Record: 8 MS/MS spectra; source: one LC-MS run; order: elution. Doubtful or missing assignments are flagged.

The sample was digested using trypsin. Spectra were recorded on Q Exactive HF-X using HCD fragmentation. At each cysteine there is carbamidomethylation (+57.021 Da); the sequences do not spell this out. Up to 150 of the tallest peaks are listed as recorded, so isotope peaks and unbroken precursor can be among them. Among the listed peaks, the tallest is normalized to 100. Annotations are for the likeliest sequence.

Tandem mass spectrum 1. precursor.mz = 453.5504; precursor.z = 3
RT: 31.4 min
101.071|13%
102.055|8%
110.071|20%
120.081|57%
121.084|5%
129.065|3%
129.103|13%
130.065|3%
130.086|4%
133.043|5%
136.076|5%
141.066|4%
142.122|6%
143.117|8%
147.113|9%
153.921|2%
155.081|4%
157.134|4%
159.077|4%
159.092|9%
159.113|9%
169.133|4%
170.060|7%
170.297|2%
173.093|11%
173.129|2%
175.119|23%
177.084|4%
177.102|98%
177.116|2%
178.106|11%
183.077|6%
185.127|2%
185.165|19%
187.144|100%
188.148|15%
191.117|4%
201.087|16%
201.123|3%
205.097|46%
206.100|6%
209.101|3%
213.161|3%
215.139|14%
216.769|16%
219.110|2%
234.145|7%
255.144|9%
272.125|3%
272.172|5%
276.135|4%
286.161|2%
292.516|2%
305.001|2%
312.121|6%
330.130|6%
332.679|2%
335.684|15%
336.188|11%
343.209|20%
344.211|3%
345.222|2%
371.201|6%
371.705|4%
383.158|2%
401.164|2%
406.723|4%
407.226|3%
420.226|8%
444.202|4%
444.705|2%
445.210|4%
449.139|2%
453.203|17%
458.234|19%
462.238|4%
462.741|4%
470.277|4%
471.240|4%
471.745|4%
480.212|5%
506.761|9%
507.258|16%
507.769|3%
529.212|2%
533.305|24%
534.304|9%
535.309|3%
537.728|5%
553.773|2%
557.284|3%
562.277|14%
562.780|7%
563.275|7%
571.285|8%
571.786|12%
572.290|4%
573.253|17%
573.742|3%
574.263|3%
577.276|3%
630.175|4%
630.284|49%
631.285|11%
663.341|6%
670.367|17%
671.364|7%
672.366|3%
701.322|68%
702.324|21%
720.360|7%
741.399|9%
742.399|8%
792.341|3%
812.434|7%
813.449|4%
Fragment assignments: [(101.07, "Imm-Q"), (110.07, "Imm-H"), (129.10, "y1-H2O+"), (130.09, "y1-NH3+"), (133.04, "Imm-C(cam)"), (147.11, "y1+"), (159.09, "Imm-W"), (185.17, "a2+"), (213.16, "b2+"), (234.15, "y2+"), (420.23, "y3+"), (480.21, "y7++"), (529.21, "y8-NH3++"), (537.73, "y8++"), (557.28, "y4+"), (573.25, "y9++")]
Rank 1: VIADCNQHWSK isolated at M+1 - 90%
Formula: C58H88N18O18S
Order not fixed by the main ion series: V1-I2, C5-Q7

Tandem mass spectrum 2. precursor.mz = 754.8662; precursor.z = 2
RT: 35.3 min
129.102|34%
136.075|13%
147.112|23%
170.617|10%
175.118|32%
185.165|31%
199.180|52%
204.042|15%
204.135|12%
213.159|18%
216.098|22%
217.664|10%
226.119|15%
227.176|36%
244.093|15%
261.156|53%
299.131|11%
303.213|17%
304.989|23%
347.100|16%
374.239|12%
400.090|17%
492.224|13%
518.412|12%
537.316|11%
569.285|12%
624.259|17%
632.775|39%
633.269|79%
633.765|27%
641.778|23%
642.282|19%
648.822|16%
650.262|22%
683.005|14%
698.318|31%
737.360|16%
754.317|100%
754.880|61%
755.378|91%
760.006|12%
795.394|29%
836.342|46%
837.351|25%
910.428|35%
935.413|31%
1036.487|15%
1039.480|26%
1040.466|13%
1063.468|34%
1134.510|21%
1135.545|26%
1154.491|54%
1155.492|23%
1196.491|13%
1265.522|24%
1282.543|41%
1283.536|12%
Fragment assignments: [(136.08, "Imm-Y"), (175.12, "y1+"), (199.18, "a2+"), (216.10, "int QD-CO"), (227.18, "b2+"), (244.09, "int QD"), (303.21, "y2+"), (537.32, "y4+"), (632.78, "y10-H2O++"), (633.27, "y10-NH3++"), (633.77, "y10-NH3++ isotope"), (641.78, "y10++"), (642.28, "y10++ isotope"), (698.32, "y11++"), (795.39, "y6+"), (910.43, "y7+"), (1039.48, "y8+"), (1154.49, "y9+"), (1155.49, "y9+ isotope"), (1265.52, "y10-NH3+"), (1282.54, "y10+"), (1283.54, "y10+ isotope")]
Rank 1: LLQDEDED[Methyl]AYKR - 55% / LLQDEDE[Methyl]DAYKR - 35%
The peaks do not settle the modification site.

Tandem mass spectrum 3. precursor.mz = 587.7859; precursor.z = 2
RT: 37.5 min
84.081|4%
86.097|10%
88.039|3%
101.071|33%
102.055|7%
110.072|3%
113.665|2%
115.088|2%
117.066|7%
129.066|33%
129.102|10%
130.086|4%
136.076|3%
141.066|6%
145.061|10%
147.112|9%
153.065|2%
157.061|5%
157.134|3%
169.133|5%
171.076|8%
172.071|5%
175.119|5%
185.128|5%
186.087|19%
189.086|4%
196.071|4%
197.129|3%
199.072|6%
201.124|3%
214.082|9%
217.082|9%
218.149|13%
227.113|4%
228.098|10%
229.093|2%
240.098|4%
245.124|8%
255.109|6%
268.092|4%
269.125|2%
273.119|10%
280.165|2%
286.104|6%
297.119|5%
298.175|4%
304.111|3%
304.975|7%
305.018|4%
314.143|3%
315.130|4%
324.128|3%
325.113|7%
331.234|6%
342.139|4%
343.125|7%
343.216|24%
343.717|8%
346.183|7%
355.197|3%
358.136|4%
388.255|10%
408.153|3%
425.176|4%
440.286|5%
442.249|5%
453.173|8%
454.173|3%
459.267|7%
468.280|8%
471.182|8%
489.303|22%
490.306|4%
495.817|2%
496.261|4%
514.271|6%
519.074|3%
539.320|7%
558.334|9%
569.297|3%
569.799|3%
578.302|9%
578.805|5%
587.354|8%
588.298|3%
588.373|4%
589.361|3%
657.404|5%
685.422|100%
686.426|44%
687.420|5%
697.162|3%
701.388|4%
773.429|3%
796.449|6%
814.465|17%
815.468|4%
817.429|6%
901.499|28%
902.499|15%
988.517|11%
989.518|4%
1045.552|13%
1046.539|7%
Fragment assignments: [(86.10, "Imm-L/I"), (102.06, "Imm-E"), (172.07, "b2+"), (175.12, "y1+"), (229.09, "b3+"), (346.18, "y3+"), (358.14, "b4+"), (459.27, "y4+"), (558.33, "y5+"), (657.40, "y6+"), (817.43, "y7+")]
Rank 1: NGGECVVLGNR - 90%
Formula: C46H79N17O17S
Mass error: +1.0 ppm
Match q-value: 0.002
Order not fixed by the main ion series: N1-G2, G9-N10

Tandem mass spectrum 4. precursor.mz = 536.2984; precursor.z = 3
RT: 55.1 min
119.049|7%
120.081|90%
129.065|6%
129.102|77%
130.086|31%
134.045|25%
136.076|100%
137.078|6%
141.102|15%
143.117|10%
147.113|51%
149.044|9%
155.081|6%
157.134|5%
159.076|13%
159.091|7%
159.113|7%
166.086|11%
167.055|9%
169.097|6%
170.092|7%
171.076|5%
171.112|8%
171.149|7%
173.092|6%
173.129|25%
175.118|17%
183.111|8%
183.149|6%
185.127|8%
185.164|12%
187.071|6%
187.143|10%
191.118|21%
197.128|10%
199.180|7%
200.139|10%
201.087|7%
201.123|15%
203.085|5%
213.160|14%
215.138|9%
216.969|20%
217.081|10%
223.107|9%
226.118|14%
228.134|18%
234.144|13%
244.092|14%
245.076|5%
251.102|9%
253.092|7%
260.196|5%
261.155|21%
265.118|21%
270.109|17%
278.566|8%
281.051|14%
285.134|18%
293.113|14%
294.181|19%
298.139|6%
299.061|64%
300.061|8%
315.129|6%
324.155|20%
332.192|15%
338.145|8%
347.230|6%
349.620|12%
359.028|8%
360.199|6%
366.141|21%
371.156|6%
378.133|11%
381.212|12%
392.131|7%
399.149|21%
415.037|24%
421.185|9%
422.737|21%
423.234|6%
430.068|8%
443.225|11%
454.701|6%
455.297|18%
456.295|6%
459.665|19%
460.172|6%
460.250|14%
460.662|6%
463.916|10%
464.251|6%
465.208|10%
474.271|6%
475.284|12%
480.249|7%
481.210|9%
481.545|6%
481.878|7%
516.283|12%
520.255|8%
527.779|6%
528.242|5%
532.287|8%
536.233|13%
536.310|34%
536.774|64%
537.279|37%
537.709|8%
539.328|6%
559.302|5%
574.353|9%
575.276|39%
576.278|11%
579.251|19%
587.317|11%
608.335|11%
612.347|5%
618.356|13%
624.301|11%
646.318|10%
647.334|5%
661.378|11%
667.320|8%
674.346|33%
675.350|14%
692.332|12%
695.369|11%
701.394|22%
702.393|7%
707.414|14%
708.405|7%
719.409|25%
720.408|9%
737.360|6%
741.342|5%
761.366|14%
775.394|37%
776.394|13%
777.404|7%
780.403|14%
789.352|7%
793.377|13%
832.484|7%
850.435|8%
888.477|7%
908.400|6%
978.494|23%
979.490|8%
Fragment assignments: [(129.10, "y1-H2O+"), (130.09, "y1-NH3+"), (136.08, "Imm-Y"), (137.08, "Imm-Y isotope"), (147.11, "y1+"), (261.16, "y2+"), (315.13, "int DQA"), (332.19, "y3+"), (443.23, "y4-NH3+"), (455.30, "b4+"), (460.25, "y4+"), (575.28, "y5+"), (576.28, "y5+ isotope"), (618.36, "b5+"), (674.35, "y6+"), (675.35, "y6+ isotope"), (701.39, "b6-H2O+"), (702.39, "b6-H2O+ isotope"), (719.41, "b6+"), (720.41, "b6+ isotope"), (775.39, "y7+"), (776.39, "y7+ isotope"), (777.40, "y7+ 2nd isotope"), (832.48, "b7+"), (888.48, "y8+")]
Rank 1: K[Methyl]VNVYTLTVDQANK - 85%
Formula: C71H119N19O23
Mass error: +0.5 ppm
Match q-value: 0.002
Order not fixed by the main ion series: K1-V4

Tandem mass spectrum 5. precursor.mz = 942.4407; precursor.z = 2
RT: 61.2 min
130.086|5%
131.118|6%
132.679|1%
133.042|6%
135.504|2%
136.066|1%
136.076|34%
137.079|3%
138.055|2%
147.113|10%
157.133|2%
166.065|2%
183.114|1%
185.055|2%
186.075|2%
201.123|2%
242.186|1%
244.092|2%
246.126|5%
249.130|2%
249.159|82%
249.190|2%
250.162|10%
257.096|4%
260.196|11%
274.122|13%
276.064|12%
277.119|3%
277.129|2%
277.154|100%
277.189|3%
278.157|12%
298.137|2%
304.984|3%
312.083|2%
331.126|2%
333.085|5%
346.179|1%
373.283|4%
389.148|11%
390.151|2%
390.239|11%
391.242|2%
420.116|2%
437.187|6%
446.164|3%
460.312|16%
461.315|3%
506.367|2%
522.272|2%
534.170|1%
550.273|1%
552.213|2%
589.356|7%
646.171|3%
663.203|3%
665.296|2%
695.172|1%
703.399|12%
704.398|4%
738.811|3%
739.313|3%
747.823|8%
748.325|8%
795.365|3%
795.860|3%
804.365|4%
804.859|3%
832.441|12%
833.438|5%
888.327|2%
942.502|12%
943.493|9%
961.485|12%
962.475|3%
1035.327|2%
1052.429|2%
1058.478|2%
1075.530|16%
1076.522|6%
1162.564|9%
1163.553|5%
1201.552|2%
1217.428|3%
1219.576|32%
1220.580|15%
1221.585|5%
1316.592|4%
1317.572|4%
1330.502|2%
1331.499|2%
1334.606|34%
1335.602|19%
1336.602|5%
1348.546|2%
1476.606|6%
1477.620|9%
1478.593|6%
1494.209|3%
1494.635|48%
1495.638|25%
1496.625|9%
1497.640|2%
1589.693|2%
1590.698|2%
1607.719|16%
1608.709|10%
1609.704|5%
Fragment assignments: none
Rank 1: no confident match

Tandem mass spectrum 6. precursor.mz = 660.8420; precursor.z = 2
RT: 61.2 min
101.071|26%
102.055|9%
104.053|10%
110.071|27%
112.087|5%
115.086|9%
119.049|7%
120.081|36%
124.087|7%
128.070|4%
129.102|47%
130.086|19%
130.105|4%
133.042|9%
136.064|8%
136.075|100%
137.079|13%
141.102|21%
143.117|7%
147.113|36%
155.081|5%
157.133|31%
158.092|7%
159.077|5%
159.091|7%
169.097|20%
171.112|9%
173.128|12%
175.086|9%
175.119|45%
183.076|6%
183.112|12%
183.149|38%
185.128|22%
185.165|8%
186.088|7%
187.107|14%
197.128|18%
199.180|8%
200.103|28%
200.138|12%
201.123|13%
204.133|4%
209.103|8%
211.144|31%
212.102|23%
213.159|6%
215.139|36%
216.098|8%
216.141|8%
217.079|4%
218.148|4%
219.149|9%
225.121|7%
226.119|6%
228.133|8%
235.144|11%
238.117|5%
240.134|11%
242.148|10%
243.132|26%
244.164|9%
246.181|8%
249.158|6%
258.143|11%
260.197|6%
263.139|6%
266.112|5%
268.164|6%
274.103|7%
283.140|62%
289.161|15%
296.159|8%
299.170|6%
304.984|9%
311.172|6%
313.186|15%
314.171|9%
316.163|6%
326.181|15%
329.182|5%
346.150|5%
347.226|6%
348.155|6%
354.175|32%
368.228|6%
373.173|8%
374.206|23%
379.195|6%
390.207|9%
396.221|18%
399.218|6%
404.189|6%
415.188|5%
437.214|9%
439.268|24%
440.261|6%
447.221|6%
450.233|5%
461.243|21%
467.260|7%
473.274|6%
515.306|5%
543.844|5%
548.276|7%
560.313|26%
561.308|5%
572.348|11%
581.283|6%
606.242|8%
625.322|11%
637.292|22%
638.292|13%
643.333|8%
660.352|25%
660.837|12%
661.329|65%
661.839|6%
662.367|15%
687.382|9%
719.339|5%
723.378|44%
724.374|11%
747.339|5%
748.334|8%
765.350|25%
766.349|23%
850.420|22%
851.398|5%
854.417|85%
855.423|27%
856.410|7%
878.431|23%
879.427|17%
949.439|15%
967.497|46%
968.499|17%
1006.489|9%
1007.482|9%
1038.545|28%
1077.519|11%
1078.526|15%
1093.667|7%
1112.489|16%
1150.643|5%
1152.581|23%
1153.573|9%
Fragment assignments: [(101.07, "Imm-Q"), (102.06, "a1+"), (112.09, "Imm-R-NH3"), (120.08, "Imm-F"), (158.09, "y1-NH3+"), (175.12, "y1+"), (215.14, "a2+"), (216.14, "a2+ isotope"), (225.12, "b2-H2O+"), (243.13, "b2+"), (296.16, "b3-H2O+"), (314.17, "b3+"), (437.21, "y3+"), (637.29, "y5+"), (638.29, "y5+ isotope"), (747.34, "y6-H2O+"), (748.33, "y6-NH3+"), (765.35, "y6+"), (766.35, "y6+ isotope"), (878.43, "y7+"), (879.43, "y7+ isotope"), (1006.49, "y8+"), (1077.52, "y9+"), (1078.53, "y9+ isotope")]
Rank 1: ELAQLQAEFDR isolated at M+1 - 80%

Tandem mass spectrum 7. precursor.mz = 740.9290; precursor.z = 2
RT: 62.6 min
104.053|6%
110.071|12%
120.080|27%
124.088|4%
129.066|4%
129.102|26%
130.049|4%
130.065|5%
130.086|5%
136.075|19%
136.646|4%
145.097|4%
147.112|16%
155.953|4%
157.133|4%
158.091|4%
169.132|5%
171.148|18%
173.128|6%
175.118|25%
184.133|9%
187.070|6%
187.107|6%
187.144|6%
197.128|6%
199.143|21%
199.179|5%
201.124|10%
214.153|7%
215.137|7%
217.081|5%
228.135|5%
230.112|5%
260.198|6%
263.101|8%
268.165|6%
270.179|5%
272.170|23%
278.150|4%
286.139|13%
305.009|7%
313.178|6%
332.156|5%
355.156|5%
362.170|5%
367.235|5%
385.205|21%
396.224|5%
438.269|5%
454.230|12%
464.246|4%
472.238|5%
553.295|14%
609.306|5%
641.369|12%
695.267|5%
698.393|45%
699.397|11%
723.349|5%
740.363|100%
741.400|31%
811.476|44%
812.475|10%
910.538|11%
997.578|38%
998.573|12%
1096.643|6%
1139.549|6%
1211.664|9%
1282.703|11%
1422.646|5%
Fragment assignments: none
Rank 1: unidentified

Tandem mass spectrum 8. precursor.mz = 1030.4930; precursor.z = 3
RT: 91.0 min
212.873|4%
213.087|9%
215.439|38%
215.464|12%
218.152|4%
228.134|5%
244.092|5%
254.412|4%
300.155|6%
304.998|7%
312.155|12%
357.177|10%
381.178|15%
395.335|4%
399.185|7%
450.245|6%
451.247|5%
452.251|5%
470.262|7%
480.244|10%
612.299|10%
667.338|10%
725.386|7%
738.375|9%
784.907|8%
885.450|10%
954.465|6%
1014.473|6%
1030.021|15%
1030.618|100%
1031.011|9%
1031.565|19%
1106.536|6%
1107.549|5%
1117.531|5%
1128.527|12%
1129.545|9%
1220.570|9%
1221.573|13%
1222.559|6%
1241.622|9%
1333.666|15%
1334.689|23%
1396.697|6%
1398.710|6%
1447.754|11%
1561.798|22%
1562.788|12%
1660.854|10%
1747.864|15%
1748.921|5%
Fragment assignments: [(218.15, "y2+"), (357.18, "b3+"), (470.26, "b4+"), (612.30, "y11-H2O++"), (667.34, "y6+"), (738.38, "y7+"), (885.45, "y8+"), (1014.47, "y9+"), (1128.53, "y10+"), (1241.62, "y11+")]
Rank 1: LENLLLSGQAENYCNEINEFASQSFAK - 90%
Formula: C134H205N35O47S
Mass error: +4.0 ppm
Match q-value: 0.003
Order not fixed by the main ion series: L1-N3, L5-E16, S22-F25, A26-K27